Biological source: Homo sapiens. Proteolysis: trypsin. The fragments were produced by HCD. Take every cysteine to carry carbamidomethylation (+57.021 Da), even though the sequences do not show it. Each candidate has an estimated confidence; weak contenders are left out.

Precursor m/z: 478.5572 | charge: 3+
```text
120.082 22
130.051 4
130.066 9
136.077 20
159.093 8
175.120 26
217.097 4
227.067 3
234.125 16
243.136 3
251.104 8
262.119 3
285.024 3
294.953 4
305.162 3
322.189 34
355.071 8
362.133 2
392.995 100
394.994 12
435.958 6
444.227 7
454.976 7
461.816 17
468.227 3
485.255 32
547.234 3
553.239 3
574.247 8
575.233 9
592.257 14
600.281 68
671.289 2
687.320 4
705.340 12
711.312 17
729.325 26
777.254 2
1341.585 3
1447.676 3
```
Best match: NFWSGLEDYFR - almost certain
Modified residues: none; Precursor error: +6.0 ppm; Matched intensity: 62%; Bond coverage: 7 of 10; From protein: Protein Aster-B (GRAMD1B, Q3KR37); Location: 519-529; Organism: Homo sapiens; Measured neutral mass: 1432.650 Da
Ions assigned:
mz,ion
175.120,y1 +R
322.189,y2 +F
485.255,y3 +Y
600.281,y4 +D
729.325,y5 +E
262.119,b2 +NF
592.257,b5 +WSG
705.340,b6 +L
305.162,y2-NH3
468.227,y3-NH3
711.312,y5-H2O
574.247,b5-H2O
575.233,b5-NH3
234.125,a2
243.136,internal-LE
444.227,internal-WSGL
120.082,imm F
136.077,imm Y
159.093,imm W